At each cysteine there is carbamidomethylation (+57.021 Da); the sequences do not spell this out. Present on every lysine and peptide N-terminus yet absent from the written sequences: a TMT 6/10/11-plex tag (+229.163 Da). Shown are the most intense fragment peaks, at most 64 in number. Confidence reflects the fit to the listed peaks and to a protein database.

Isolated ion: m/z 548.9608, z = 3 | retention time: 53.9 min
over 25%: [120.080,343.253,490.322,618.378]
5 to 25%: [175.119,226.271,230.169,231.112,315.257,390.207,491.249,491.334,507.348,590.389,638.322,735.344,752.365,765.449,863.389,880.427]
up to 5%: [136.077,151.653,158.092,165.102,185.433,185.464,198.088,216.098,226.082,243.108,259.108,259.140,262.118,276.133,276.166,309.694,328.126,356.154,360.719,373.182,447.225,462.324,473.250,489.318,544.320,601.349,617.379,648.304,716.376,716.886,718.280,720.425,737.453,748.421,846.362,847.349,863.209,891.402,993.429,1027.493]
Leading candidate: IFQFQNFTNTR
Probability correct: 0.99
Precursor mass error: -1.0 ppm; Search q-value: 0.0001; Neutral mass: 1643.861 Da; Residues whose order the peaks leave open: none
Annotation:
- 120.08: imm. F
- 158.09: y1-NH3
- 175.12: y1
- 198.09: int TN-H2O
- 216.10: int TN
- 230.17: intact tag
- 243.11: int QN
- 259.14: y2-NH3
- 262.12: int NF
- 276.13: int FQ
- 276.17: y2
- 315.26: a1
- 343.25: b1
- 373.18: y3-NH3
- 390.21: y3
- 462.32: a2
- 473.25: y4-H2O
- 490.32: b2
- 491.25: y4
- 590.39: a3
- 601.35: b3-NH3
- 618.38: b3
- 638.32: y5
- 735.34: y6-NH3
- 737.45: a4
- 748.42: b4-NH3
- 752.37: y6
- 765.45: b4
- 863.39: y7-NH3
- 880.43: y7
- 1027.49: y8

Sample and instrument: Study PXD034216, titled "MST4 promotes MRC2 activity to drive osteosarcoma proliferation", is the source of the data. The biological material was derived from Homo sapiens. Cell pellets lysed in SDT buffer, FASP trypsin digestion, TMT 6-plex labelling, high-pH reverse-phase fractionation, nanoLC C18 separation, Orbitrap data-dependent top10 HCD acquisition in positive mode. Experimental condition: strain: SaOS-2; material: osteosarcoma cells; tmt mix: MST4 overexpression and empty vector control, three replicates each. Enzyme used for proteolysis: trypsin. The instrument was Orbitrap Fusion, and the fragmentation method was HCD.